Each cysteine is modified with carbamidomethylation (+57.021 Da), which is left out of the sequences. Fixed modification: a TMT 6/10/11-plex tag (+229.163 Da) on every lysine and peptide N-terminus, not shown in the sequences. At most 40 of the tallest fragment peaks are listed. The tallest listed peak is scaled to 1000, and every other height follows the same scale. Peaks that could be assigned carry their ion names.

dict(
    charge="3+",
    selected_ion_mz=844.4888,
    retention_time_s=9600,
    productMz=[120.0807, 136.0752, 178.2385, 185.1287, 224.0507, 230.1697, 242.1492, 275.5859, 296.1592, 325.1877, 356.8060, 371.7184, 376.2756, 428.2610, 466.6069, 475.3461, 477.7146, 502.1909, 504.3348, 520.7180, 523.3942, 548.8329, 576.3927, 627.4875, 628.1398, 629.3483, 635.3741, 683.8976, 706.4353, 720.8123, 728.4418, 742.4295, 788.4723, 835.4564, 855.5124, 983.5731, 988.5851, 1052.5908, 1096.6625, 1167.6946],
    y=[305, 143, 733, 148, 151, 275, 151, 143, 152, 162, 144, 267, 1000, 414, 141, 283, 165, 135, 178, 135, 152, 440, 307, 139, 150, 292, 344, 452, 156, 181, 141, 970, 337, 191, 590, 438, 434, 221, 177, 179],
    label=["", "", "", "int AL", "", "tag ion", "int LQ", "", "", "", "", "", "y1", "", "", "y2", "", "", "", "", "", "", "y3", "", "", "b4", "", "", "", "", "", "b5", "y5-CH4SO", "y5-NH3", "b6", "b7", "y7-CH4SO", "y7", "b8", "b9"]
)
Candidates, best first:
  AQEALLQLAQALSLM(ox)ETVK (prob. 99%)
PTMs: oxidation on M15
Calculated monoisotopic mass: 2530.4446 Da
Explained intensity: 52%
Bonds covered: 10 of 18
Protein: Perilipin (PLIN3, A0ABI8AS21)
Precursor neutral mass: 2530.445 Da
Stretches of unproven order: A1-A4, Q10-L12, S13-E16

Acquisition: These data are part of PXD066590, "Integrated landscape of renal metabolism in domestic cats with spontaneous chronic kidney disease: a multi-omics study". The biological source of the sample is Felis catus. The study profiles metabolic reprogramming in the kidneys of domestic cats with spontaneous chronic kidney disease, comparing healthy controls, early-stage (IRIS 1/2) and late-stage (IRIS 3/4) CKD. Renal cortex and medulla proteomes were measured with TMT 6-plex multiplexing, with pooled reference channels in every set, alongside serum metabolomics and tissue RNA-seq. Experimental condition: material: kidney medulla. Proteolytic enzyme: trypsin. Recorded on Orbitrap Fusion Lumos.